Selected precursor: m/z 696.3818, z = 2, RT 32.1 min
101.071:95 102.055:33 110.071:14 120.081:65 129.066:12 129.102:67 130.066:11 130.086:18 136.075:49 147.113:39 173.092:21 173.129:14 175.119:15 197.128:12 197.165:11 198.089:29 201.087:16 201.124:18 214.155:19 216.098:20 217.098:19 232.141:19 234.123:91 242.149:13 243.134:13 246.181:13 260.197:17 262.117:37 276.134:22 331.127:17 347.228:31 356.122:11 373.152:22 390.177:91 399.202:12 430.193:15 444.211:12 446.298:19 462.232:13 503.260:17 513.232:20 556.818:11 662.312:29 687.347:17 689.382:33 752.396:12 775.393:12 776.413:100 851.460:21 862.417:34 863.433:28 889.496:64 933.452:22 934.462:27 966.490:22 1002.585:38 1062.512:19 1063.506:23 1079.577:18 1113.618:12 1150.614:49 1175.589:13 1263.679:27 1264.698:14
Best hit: NFQLLSGGEVTVK [confident, 99%]
Mods: none
Bonds covered: 9 of 12
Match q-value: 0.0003
Observed mass: 1390.749 Da
Matched peaks: 101.07: imm(Q) | 102.06: imm(E) | 120.08: imm(F) | 129.10: y1-H2O | 130.09: y1-NH3 | 147.11: y1 | 173.13: int(LS-CO) | 201.12: int(LS) | 214.16: int(QL-CO) | 234.12: a2 | 242.15: int(QL) | 246.18: y2 | 262.12: b2 | 276.13: int(FQ) | 331.13: int(SGGE) | 347.23: y3 | 373.15: b3-NH3 | 390.18: b3 | 446.30: y4 | 503.26: b4 | 556.82: y11-H2O++ | 689.38: y7 | 776.41: y8 | 889.50: y9 | 1002.59: y10 | 1113.62: y11-NH3
Likely co-fragmented peptide: QSLEASLAETEGR (2+, m/z 695.84): 175.12: y1 | 216.10: b2 | 232.14: y2 | 462.23: y4 | 662.31: y6 | 775.39: y7 | 1175.59: y11

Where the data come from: The study covers Vibrio anguillarum and Elsinorevirus NO16. Conditions of this sample: material: SDS-PAGE gel band (60 kDa) of purified phage preparation; extract: in-gel trypsin digestion. Proteolysis: trypsin. For these measurements the instrument was Orbitrap Exploris 240 and fragmentation was done by HCD.